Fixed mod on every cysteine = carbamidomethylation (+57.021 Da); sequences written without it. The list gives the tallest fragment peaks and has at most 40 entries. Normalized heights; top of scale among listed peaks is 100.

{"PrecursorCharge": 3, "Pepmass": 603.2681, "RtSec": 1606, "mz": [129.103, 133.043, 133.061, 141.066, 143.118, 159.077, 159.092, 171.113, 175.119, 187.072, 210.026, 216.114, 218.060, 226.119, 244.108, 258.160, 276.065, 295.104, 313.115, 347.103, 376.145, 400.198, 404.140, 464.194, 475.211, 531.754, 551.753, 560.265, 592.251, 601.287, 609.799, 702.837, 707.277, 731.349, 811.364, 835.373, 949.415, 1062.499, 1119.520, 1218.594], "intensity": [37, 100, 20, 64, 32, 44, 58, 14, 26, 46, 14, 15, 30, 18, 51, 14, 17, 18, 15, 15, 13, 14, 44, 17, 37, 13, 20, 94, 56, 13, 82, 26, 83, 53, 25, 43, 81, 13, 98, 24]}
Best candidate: ADCGWVGINKDQCER
Certainty: near certain
Molecular formula: C73H114N24O26S2
Share of listed intensity explained: 86%
Bond coverage: 12 of 14
Protein: Integumentary mucin C.1-like (LOC116298803, A0A6P8IC48)
Precursor neutral mass: 1806.782 Da
What each peak is: 133.043 (imm. C(cam)), 143.118 (int(GI-CO)), 159.077 (a2), 159.092 (imm. W), 171.113 (int(GI)), 175.119 (y1), 187.072 (b2), 216.114 (int(GW-CO)), 218.060 (int(CG)), 244.108 (int(GW)), 276.065 (int(DC)), 347.103 (b3), 400.198 (int(GWVG)), 404.140 (int(CGW)), 464.194 (y3), 475.211 (y7²⁺), 531.754 (y8²⁺), 551.753 (y9-NH3²⁺), 560.265 (y9²⁺), 592.251 (y4), 601.287 (y10-NH3²⁺), 609.799 (y10²⁺), 702.837 (y11²⁺), 707.277 (y5), 731.349 (y12²⁺), 811.364 (y13²⁺), 835.373 (y6), 949.415 (y7), 1062.499 (y8), 1119.520 (y9), 1218.594 (y10)

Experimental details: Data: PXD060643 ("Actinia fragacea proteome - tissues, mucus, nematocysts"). organism=Actinia fragacea. Recorded for this sample: extract: SDT buffer protein extract, trypsin digest. Protein digestion was performed with trypsin. Peptides were fragmented with HCD and the spectra were recorded on Q Exactive HF.